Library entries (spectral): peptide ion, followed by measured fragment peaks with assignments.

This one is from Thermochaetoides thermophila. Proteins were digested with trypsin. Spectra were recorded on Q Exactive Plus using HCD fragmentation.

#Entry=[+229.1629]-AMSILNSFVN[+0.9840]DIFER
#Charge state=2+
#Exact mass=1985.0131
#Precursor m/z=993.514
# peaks
110.390,11
110.445,13
110.450,8
120.080,12 = imm F
173.463,75
173.473,44
175.118,45 = y1
230.169,54 = cleaved tag
273.211,16 = a1
301.206,48 = b1
373.227,9
376.274,10
404.252,11 = a2
406.342,8
432.246,39 = b2
434.202,10 = y3-NH3
473.764,12
491.280,8 = a3
519.278,51 = b3
564.312,100 = y4
586.411,15
604.369,18 = a4
614.352,8 = b4-H2O
632.363,48 = b4
679.339,75 = y5
717.448,7 = a5
745.446,47 = b5
759.903,7
775.182,7
794.360,11 = y6
846.893,7
859.486,20 = b6
946.523,28 = b7
947.515,7
961.027,14
984.507,17 = prec-H2O++
985.004,33 = prec-NH3++
1040.500,10 = y8
1075.574,13 = b8-H2O
1093.585,17 = b8
1127.534,12 = y9
1192.650,13 = b9
1224.545,7 = y10-NH3
1241.576,26 = y10
1273.863,7
1282.066,7
1307.691,27 = b10
1354.662,39 = y11
1365.613,8
1410.702,9
1413.230,7
1422.707,41 = b11
1467.745,18 = y12
1516.608,8
1554.771,28 = y13
1685.810,20 = y14
1726.319,7
1765.206,7
1828.884,12
1831.894,13
1928.512,12
1929.724,12
1930.766,8
1941.495,7
//
Reliability: confident